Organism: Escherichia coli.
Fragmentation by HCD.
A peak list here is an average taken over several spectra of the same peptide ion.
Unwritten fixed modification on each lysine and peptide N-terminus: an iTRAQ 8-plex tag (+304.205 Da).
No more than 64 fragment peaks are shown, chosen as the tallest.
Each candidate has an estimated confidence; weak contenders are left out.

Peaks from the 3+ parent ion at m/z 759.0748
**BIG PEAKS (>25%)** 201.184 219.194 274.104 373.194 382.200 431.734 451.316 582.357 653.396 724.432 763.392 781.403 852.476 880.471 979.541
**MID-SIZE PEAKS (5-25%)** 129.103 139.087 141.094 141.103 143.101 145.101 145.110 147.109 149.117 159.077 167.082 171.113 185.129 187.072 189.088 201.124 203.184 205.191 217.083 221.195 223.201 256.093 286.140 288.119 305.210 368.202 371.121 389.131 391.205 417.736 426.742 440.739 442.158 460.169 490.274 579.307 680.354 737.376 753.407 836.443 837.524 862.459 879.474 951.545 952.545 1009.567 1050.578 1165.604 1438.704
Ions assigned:
  159.08 internal TG
  171.11 internal VA
  185.13 internal IA
  187.07 internal AD
  189.09 internal DT-CO
  201.12 internal TV
  217.08 internal DT
  256.09 internal DTG-H2O
  274.10 internal DTG
  286.14 internal VAD
  288.12 internal ADT
  305.21 whole tag
  389.13 internal DTGD
  451.32 y1+
  579.31 b2+
  582.36 y2+
  653.40 y3+
  680.35 b3+
  724.43 y4+
  753.41 a4+
  763.39 b4-H2O+
  781.40 b4+
  837.52 y5+
  852.48 a5+
  862.46 b5-H2O+
  880.47 b5+
  951.55 a6+
  952.55 y6+
  979.54 b6+
  1009.57 y7+
  1050.58 b7+
  1165.60 b8+
  1438.70 b11+
First choice: Q[-17.0265]YTTVVADTGDIAAMK
Confidence: 99%
Molecular formula: C86[13C]14H163N23[15N]2O32S | Theoretical neutral mass: 2274.2027 Da | Cleavages seen: 14 of 15 | From protein: Transaldolase B (talB, P0A870) | Position in protein: 10-25